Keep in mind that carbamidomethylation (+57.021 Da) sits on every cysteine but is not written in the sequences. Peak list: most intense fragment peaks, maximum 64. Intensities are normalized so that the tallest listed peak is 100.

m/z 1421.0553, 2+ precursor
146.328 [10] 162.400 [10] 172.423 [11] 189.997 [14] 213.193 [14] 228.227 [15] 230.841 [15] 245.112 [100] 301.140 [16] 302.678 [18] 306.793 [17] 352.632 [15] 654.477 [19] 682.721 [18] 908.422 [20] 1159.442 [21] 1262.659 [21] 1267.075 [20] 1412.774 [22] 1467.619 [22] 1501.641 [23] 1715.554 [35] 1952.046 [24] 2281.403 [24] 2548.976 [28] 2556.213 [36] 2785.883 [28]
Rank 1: DMYMEAEGGDGYMAPENGYLMEAAPE (low)
Fragment matches:
  245.112 y2

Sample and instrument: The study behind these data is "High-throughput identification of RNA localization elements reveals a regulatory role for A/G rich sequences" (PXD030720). Organism of origin: Mus musculus. Experimental condition: material: RNA pull-down eluate from differentiated neuronal cell lysate; extract: desthiobiotinylated RNA affinity purification. The protease here was trypsin. Measured on Q Exactive HF. Peaks come from MaxQuant's processed lists, in which most multiply charged fragments are given as 1+.